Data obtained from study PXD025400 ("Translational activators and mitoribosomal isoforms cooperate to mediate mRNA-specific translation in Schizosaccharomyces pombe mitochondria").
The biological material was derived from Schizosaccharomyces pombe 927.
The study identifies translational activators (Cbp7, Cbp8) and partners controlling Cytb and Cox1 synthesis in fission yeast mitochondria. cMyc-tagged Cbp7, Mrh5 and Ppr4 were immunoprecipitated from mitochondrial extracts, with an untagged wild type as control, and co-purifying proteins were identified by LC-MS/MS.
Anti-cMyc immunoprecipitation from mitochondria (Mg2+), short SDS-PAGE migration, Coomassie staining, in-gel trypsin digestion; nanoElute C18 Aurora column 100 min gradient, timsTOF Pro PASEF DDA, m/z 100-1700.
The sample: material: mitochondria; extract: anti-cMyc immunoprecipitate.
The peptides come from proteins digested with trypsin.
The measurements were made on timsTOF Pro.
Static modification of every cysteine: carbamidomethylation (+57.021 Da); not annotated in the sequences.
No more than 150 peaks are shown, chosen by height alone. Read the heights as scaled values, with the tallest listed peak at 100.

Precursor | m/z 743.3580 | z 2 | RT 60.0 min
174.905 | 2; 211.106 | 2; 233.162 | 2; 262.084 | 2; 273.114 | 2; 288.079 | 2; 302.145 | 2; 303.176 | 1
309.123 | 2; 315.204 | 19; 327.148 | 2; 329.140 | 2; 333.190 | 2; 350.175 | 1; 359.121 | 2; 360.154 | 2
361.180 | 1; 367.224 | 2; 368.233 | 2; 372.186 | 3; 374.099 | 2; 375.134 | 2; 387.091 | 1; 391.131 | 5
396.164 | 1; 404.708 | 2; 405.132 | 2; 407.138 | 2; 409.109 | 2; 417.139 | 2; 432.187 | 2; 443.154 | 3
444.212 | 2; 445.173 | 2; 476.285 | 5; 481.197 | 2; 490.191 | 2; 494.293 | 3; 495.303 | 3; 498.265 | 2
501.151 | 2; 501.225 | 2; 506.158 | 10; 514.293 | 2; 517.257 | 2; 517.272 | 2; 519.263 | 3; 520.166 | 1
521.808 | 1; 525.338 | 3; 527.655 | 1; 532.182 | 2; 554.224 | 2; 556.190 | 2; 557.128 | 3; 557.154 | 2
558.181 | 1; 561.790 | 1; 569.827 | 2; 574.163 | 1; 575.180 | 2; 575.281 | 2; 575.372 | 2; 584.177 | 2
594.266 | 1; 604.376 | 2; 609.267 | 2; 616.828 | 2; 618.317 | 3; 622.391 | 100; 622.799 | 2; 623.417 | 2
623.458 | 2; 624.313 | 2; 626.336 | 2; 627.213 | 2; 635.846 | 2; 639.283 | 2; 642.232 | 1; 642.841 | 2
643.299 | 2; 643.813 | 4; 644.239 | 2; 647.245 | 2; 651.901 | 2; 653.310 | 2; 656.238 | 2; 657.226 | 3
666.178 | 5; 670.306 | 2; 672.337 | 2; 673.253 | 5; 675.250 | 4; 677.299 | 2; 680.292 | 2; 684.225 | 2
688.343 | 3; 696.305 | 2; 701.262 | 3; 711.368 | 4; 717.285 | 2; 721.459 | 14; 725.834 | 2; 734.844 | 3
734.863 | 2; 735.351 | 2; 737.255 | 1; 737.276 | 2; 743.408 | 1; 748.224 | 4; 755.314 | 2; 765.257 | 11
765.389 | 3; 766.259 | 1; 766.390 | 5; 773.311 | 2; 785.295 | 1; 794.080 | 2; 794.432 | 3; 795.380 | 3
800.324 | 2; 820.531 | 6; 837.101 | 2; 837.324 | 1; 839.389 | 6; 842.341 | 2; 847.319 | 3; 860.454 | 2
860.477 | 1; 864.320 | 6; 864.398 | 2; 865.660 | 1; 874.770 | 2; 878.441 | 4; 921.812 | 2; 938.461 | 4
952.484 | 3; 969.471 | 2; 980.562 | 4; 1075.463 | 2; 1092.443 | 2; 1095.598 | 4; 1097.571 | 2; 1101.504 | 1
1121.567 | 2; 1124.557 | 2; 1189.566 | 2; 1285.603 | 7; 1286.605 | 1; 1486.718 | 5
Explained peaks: 315.204 (y3), 525.338 (y5), 622.391 (y6), 721.459 (y7), 820.531 (y8), 980.562 (y9), 1095.598 (y10), 262.084 (b2), 391.131 (b3), 506.158 (b4), 666.178 (b5), 765.257 (b6), 864.320 (b7), 374.099 (b3-NH3), 701.262 (b6-CH4SO), 748.224 (b6-NH3), 800.324 (b7-CH4SO), 734.844 (precursor-NH3²⁺), 359.121 (NED internal), 375.134 (DCV internal), 476.285 (PPLPA internal), 735.351 (precursor-NH3²⁺ M+1), 766.259 (b6 M+1)
Assignment: M(ox)NEDCVVPPLPAK (prob. 99%)
Modifications: oxidation on M1; Molecular formula: C63H104N16O21S2; Calculated mass: 1484.7003 Da; Precursor mass error: +0.7 ppm; Bonds covered: 8 of 12; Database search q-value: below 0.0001; Protein match: Sorting nexin-4 (snx4, O14243); Protein's organism: Schizosaccharomyces pombe; Neutral mass: 1484.701 Da; Residues the ladder does not order: M1-N2, P9-L10, P11-K13